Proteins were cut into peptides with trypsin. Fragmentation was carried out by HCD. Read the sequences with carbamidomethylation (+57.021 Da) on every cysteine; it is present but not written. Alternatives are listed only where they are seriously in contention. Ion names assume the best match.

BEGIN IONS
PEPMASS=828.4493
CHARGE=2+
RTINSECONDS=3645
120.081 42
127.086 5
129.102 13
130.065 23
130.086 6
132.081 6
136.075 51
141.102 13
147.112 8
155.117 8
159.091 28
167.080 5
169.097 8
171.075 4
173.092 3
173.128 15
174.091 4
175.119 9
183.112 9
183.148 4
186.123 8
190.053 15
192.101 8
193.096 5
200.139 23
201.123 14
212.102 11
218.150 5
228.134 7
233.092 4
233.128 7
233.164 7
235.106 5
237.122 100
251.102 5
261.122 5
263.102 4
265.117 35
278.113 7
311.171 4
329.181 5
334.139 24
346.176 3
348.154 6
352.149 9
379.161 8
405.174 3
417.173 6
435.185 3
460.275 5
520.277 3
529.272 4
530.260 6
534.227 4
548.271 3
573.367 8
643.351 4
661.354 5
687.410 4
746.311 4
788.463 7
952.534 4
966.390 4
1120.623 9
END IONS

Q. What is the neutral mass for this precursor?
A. In daltons, 1654.884, from (m/z − 1.00728) × 2.

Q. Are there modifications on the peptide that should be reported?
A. Nope.

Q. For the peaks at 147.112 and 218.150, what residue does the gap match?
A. The spacing of 71.038 matches alanine (A), whose residue mass is 71.037.

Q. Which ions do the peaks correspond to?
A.
237.122	a2
136.075	imm Y
265.117	b2
334.139	b3-H2O
200.139	y2-H2O
201.123	y2-NH3
129.102	y1-H2O
141.102	internal-AP-CO
352.149	b3
1120.623	y10
147.112	y1
169.097	internal-AP
233.128	internal-PY-CO
348.154	internal-PYS
130.086	y1-NH3
218.150	y2
661.354	internal-PYSSIL
329.181	y3-H2O
251.102	internal-YS
460.275	y4
261.122	internal-PY
233.092	internal-YS-H2O
435.185	internal-PYSS
548.271	internal-PYSSI

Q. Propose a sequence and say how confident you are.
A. TYSIAPYSSILLEAK
Reliability: 99%